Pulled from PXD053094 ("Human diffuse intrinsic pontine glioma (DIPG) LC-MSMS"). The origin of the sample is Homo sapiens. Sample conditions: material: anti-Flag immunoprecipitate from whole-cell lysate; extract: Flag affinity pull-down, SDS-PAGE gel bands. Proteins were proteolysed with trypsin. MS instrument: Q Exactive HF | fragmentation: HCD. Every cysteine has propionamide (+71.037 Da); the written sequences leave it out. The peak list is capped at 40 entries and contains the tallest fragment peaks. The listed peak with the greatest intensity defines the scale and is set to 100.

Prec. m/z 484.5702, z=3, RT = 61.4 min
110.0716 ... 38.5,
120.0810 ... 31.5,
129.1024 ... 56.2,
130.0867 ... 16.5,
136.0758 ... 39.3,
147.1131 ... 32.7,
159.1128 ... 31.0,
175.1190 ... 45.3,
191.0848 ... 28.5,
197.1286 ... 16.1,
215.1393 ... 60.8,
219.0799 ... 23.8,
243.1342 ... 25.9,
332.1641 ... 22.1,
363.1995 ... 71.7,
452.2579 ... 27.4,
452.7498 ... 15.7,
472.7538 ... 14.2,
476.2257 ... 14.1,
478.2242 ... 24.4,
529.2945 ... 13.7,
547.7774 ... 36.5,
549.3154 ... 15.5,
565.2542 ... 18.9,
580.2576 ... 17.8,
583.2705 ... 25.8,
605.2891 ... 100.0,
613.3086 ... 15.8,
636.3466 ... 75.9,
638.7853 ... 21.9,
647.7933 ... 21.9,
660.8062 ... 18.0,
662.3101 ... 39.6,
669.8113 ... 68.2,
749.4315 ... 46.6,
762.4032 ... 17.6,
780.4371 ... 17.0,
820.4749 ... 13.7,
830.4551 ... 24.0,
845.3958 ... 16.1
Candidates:
* IEDVTPIPSDSTR plus a sodium ion in place of a proton (+21.982 Da), site not determined (fairly confident, 90%)
Protein match: Small ribosomal subunit protein uS11 (RPS14, P62263)
Peaks accounted for: {"605.2891": "y11^2+", "363.1995": "y3", "669.8113": "y12^2+", "215.1393": "a2", "175.1190": "y1", "662.3101": "y6", "243.1342": "b2", "478.2242": "y4", "565.2542": "y5", "660.8062": "y12-18^2+", "580.2576": "b5"}